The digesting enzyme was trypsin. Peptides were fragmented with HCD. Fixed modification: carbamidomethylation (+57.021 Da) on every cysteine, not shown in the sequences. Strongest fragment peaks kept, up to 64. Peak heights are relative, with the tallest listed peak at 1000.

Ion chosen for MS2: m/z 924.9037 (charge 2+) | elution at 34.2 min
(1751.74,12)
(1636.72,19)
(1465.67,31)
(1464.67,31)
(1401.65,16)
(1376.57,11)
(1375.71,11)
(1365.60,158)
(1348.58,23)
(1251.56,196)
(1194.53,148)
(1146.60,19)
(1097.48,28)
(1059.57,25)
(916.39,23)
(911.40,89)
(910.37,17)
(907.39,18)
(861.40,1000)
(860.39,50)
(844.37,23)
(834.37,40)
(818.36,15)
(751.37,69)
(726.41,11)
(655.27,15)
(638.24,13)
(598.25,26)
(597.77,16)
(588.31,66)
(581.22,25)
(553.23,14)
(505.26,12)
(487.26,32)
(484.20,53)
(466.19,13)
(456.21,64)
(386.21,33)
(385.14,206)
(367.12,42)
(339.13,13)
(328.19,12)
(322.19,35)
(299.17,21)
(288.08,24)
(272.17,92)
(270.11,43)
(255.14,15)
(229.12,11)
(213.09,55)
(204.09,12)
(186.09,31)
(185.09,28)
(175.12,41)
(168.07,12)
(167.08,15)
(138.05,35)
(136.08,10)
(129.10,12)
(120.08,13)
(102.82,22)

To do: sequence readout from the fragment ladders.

A neutral mass of 1847.793 Da follows from the precursor at m/z 924.9037 with charge 2+.

Here is the y series, read from the C-terminus and starting from water plus a proton (19.018):
y1 175.12: +156.10 = R
y2 272.17: +97.05 = P
y3 386.21: +114.04 = N
y4 487.26: +101.05 = T
y5 588.31: +101.05 = T
y6 751.37: +163.06 = Y
y7 911.40: +160.03 = C(+57.02)
y8 1097.48: +186.08 = W
y9 1194.53: +97.05 = P
y10 1251.56: +57.03 = G
y11 1365.60: +114.04 = N
y12 1464.67: +99.07 = V
y14 1636.72: +172.05 = tentatively D + G, order unknown
y15 1751.74: +115.02 = D
Spacing between the final y ion and MH+: 97.06 = P

From the N-terminus, the b series, with one proton (1.007) as its origin:
b2 213.09: +212.08 = tentatively D + P, order unknown
b3 270.11: +57.02 = G
b4 385.14: +115.03 = D
b5 484.20: +99.06 = V
b6 598.25: +114.05 = N
b7 655.27: +57.02 = G

The peptide in the match is PDGDVNGPWCYTTNPR, at 1847.790 Da by calculation.

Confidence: very high
Peak annotations: y1 = 175.12; y2 = 272.17; y3 = 386.21; y4 = 487.26; y5 = 588.31; y6 = 751.37; y7 = 911.40; y8 = 1097.48; y9 = 1194.53; y9++ = 597.77; y10 = 1251.56; y11 = 1365.60; y12 = 1464.67; y14 = 1636.72; y15 = 1751.74; b2 = 213.09; b3 = 270.11; b4 = 385.14; b5 = 484.20; b6 = 598.25; b7 = 655.27; y2-NH3 = 255.14; y11-NH3 = 1348.58; b4-H2O = 367.12; b5-H2O = 466.19; b6-NH3 = 581.22; b7-NH3 = 638.24; a2 = 185.09; a5 = 456.21; precursor-NH3++ = 916.39; DGD internal = 288.08; Y immonium = 136.08; y12 isotope = 1465.67